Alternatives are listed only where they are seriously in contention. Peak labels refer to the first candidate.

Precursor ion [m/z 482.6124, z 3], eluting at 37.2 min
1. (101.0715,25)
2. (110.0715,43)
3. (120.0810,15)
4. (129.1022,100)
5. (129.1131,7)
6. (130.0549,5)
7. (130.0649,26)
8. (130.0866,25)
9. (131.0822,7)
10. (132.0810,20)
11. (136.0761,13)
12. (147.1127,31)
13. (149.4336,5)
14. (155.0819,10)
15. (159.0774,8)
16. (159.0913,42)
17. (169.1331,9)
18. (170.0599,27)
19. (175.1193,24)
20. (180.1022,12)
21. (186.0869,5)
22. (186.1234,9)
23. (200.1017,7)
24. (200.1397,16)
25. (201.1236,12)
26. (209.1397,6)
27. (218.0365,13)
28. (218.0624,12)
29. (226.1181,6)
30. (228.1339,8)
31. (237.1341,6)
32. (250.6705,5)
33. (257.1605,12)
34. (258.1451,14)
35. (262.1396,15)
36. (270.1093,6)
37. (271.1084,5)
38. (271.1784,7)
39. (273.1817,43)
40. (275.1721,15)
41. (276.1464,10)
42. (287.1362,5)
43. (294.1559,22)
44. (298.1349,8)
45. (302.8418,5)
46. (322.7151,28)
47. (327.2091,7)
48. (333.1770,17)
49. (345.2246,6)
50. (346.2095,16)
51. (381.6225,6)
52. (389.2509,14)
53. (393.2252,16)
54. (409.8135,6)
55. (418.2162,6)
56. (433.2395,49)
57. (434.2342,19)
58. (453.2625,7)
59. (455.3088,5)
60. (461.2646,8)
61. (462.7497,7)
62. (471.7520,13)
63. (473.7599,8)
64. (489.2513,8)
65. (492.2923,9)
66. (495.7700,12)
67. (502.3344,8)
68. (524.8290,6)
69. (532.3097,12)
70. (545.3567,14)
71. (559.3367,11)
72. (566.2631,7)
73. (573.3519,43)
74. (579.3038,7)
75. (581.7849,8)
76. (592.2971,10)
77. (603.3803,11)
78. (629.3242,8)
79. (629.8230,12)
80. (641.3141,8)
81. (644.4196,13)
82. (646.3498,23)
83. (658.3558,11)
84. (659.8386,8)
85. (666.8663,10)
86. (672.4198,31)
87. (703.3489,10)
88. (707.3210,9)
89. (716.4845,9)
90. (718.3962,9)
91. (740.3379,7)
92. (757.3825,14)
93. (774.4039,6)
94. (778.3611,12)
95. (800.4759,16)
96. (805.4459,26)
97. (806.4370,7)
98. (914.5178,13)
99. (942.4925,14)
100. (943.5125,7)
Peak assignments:
147.11 → y1
275.17 → y2
346.21 → y3
433.24 → y4
532.31 → y5
646.35 → y6
774.40 → y7
666.87 → y12++
327.21 → b3
573.35 → b5
672.42 → b6
800.48 → b7
914.52 → b8
129.10 → y1-H2O
130.09 → y1-NH3
257.16 → y2-H2O
258.15 → y2-NH3
629.32 → y6-NH3
757.38 → y7-NH3
658.36 → y12-NH3++
545.36 → a5
644.42 → a6
287.14 → int(SAQ)
101.07 → imm Q
120.08 → imm F
129.11 → imm R
Ranked matches:
1) IGRFVVQNVSAQK (99%)
Mods: none
Monoisotopic mass: 1444.8150 Da
Cleavages seen: 10 of 12
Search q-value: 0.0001
Source protein: Heat shock protein 105 kDa (Hsph1, Q61699)
Taxon: Mus musculus
Precursor neutral mass: 1444.815 Da
Likely also present: WTSQHSDTLTLR (3+, m/z 482.24): y1 175.12, y3 389.25, y4 502.33, y5 603.38, y8 942.49

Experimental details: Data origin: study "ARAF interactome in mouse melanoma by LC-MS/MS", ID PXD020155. Taxon: Mus musculus. Recorded for this sample: strain: NRAS-mutated mouse melanoma cells; material: cultured melanoma cells; medium: HAM F-12 with 10% fetal bovine serum; extract: anti-ARAF immunoprecipitation, on-bead tryptic digest. The protease here was trypsin. The fragmentation method was HCD, and the measurements were made on Q Exactive HF-X.